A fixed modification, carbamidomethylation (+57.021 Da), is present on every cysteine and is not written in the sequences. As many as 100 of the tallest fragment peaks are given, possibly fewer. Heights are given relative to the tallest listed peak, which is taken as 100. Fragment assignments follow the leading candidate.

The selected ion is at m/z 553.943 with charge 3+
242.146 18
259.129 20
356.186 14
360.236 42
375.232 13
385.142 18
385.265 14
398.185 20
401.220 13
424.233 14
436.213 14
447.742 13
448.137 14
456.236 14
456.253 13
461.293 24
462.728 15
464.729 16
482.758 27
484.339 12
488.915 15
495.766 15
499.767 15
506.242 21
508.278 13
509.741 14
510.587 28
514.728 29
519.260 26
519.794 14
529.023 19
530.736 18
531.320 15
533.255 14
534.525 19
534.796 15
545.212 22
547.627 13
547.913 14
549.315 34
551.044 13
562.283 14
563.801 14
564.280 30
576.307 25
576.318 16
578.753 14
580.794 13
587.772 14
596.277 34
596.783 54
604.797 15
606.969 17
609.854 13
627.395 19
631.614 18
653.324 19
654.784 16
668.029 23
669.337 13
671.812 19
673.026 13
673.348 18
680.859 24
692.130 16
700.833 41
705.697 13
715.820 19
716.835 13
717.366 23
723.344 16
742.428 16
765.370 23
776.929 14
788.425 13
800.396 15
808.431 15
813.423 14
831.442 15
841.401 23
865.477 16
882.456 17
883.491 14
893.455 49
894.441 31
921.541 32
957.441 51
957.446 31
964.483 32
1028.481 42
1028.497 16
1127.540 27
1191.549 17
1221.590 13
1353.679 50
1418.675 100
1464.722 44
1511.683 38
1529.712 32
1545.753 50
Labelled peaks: y3 +GKR = 360.236; y5 +DT = 576.307; y6 +M[+15.9949] = 723.344; y8 +SF = 957.446; y9 +A = 1028.481; y10 +Y = 1191.549; y10(2+) = 596.277; y12 +NL = 1418.675; b2 +IQ = 242.146; y9-64 = 964.483; y10-64 = 1127.540; y10-64(2+) = 564.280; y10-17(2+) = 587.772; y12-18(2+) = 700.833; y13-17 = 1529.712; int. QNLY = 519.260
Best hit: IQNLYASFM[+15.9949]DTGKR (99%)
Modified residues: oxidation on M9 | Formula: C72H114N20O23S | Monoisotopic mass: 1658.8086 Da | Cleavages seen: 7 of 13 | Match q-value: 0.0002 | Neutral mass: 1658.807 Da

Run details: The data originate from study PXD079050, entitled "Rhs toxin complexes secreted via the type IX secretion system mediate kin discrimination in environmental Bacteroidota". Source organism: Chryseobacterium nematophagum. Sample conditions: material: culture supernatant (secreted proteins); time: overnight culture; extract: TCA precipitation. The protease used was trypsin. The measurements were made on timsTOF HT.